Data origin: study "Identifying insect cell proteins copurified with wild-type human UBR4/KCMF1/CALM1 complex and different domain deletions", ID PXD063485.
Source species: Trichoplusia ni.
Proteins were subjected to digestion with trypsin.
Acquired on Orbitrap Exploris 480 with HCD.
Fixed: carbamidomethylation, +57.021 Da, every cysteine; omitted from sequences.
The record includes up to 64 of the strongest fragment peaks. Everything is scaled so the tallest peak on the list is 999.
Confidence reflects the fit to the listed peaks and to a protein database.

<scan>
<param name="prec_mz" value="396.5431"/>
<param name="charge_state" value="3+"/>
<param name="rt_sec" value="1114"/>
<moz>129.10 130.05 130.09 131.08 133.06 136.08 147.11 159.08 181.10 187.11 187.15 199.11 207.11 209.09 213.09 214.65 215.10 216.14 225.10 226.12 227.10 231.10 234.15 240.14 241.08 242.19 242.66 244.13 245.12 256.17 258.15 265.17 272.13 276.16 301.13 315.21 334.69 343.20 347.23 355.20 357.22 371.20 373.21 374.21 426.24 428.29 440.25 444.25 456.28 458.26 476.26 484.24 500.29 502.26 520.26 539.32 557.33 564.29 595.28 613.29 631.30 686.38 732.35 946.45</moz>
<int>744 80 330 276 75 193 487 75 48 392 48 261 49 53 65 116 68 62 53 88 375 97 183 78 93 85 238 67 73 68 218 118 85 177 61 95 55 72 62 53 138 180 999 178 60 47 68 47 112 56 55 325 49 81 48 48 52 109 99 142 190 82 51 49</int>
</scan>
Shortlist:
1) LKDVTEEPEK (confidence 99%)
Elemental formula: C51H86N12O20; Calculated mass: 1186.6081 Da; Precursor mass error: -0.6 ppm; Matched intensity: 66%; Bond coverage: 8 of 9; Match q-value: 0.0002; Source protein: 26S proteasome regulatory subunit 7 (LOC113499378, A0A7E5W5Z7); Residues: 12-21; Neutral mass: 1186.607 Da
Ions assigned: y3+ at 373.21, y1-H2O+ at 129.10, y1+ at 147.11, y3++ at 187.11, internal EP at 227.10, y1-NH3+ at 130.09, y4-H2O+ at 484.24, internal EP-CO at 199.11, y2-H2O+ at 258.15, y5+ at 631.30, y2+ at 276.16, y5-H2O+ at 613.29, b3+ at 357.22, b4+ at 456.28, internal TE at 231.10, b2+ at 242.19, b6+ at 686.38, y4+ at 502.26, internal KDV at 343.20, internal DV at 215.10, internal KD at 244.13, internal TE-H2O at 213.09, internal KD-CO at 216.14, b6-H2O++ at 334.69, internal EP-H2O at 209.09, y3-H2O+ at 355.20, b5+ at 557.33, y6+ at 732.35, y8+ at 946.45, b5-H2O+ at 539.32, a4+ at 428.29, internal KDVT at 444.25